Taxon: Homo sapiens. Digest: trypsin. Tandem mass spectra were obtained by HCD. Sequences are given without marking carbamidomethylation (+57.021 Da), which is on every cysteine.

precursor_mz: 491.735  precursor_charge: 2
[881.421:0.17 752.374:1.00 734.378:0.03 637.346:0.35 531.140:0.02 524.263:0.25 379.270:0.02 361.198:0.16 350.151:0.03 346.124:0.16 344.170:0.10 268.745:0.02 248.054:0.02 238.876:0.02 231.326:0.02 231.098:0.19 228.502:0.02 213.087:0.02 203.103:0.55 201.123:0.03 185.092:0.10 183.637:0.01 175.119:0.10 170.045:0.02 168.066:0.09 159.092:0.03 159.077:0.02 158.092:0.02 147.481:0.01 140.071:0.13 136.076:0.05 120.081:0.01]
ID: TEDLYWR [high]
Intensity explained: 85% | Bonds covered: 6 of 6 | Protein: Sperm-associated microtubule inner protein 4 (SPMIP4, Q8N865) | Organism: Homo sapiens | Neutral mass: 981.455 Da | Residues the ladder does not order: none
Matched peaks:
[881.421:0.17 [y6] 752.374:1.00 [y5] 734.378:0.03 [n/a] 637.346:0.35 [y4] 531.140:0.02 [n/a] 524.263:0.25 [y3] 379.270:0.02 [n/a] 361.198:0.16 [y2] 350.151:0.03 [int(YW)] 346.124:0.16 [b3] 344.170:0.10 [y2-NH3] 268.745:0.02 [n/a] 248.054:0.02 [n/a] 238.876:0.02 [n/a] 231.326:0.02 [n/a] 231.098:0.19 [b2] 228.502:0.02 [n/a] 213.087:0.02 [b2-H2O] 203.103:0.55 [a2] 201.123:0.03 [n/a] 185.092:0.10 [n/a] 183.637:0.01 [n/a] 175.119:0.10 [y1] 170.045:0.02 [n/a] 168.066:0.09 [n/a] 159.092:0.03 [imm(W)] 159.077:0.02 [n/a] 158.092:0.02 [y1-NH3] 147.481:0.01 [n/a] 140.071:0.13 [n/a] 136.076:0.05 [imm(Y)] 120.081:0.01 [n/a]]